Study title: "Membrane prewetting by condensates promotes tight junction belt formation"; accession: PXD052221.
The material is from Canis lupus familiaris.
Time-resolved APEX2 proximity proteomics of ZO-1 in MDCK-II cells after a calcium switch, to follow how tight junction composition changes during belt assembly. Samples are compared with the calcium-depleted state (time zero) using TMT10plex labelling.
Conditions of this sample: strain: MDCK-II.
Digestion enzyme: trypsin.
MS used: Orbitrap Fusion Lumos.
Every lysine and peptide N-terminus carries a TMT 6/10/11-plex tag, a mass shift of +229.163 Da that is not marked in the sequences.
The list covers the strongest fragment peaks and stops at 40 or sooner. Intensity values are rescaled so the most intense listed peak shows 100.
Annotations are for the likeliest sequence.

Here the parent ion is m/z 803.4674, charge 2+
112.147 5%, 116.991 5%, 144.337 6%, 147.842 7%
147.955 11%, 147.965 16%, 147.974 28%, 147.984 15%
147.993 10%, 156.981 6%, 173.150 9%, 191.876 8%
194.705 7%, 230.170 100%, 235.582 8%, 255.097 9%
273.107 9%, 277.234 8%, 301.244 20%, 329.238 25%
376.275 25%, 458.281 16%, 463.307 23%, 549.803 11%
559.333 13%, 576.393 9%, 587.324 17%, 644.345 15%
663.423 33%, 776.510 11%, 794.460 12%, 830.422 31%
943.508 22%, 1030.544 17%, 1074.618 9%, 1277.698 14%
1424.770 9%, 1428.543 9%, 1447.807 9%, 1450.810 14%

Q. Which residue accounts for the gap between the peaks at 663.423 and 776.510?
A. The match is leucine or isoleucine (L/I): gap 113.087, residue mass 113.084.

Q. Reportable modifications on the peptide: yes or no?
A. No, there is none to report.

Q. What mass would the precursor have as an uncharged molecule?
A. 1604.920 Da; that is (m/z − 1.00728) times 2.

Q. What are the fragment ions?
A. whole tag at 230.170, y4 at 663.423, b5 at 830.422, y1 at 376.275, b1 at 329.238, y2 at 463.307, b6 at 943.508, a1 at 301.244, b3 at 587.324, b7 at 1030.544, b2 at 458.281, b4 at 644.345, y9 at 1277.698, a3 at 559.333, prec-H2O^2 at 794.460, y5 at 776.510, y3 at 576.393

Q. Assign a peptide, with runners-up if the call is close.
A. VEEGWLSLSK 99%